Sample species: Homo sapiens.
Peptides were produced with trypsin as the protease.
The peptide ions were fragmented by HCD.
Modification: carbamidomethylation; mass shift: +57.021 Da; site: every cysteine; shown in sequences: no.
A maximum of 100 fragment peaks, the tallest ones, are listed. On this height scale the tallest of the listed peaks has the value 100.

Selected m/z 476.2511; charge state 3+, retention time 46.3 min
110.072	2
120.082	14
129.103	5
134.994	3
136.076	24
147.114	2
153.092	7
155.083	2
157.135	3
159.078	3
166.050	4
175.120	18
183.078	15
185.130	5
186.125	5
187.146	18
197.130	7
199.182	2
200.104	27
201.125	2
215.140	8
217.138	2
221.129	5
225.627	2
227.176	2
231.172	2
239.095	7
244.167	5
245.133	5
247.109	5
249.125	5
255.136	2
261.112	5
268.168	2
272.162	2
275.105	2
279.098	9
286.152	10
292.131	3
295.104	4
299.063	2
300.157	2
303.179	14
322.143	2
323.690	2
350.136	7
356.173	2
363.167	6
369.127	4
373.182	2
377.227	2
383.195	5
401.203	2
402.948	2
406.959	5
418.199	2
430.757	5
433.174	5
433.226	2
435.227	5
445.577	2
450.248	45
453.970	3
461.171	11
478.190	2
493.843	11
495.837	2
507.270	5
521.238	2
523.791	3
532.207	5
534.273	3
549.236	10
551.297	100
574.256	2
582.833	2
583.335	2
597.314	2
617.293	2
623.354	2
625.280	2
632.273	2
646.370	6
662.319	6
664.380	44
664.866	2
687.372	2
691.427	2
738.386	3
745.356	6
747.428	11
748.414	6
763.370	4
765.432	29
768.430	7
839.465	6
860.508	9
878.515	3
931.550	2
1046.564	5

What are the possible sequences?
AQYN[Deamidated]ALTLTFQR (prob. 99%)

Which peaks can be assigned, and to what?
immonium F = 120.082 | immonium Y = 136.076 | AL-28 internal = 157.135 | y1 = 175.120 | b2-17 = 183.078 | AL internal = 185.130 | LT-28 internal = 187.146 | LT-18 internal = 197.130 | b2 = 200.104 | LT internal = 215.140 | TF-28 internal = 221.129 | y3^2 = 225.627 | TF internal = 249.125 | YN[Deamidated] internal = 279.098 | y2-17 = 286.152 | QY internal = 292.131 | N[Deamidated]AL internal = 300.157 | y2 = 303.179 | y5-18^2 = 323.690 | YN[Deamidated]A internal = 350.136 | b3 = 363.167 | N[Deamidated]ALT internal = 401.203 | y7-18^2 = 430.757 | y3-17 = 433.226 | y3 = 450.248 | b4-17 = 461.171 | a5 = 521.238 | y9-18^2 = 523.791 | b5-17 = 532.207 | y4-17 = 534.273 | b5 = 549.236 | y4 = 551.297 | y5-18 = 646.370 | b6 = 662.319 | y5 = 664.380 | b7-18 = 745.356 | b7 = 763.370 | y6 = 765.432 | y7-18 = 860.508 | y7 = 878.515 | y8-18 = 931.550 | y9-18 = 1046.564

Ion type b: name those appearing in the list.
b2, b3, b5, b6 and b7.

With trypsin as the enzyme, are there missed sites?
None were missed.

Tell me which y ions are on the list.
y1, y2, y3, y4, y5, y6 and y7.

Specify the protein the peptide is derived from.
Syntaxin-11 (STX11, O75558), residues 130 to 141.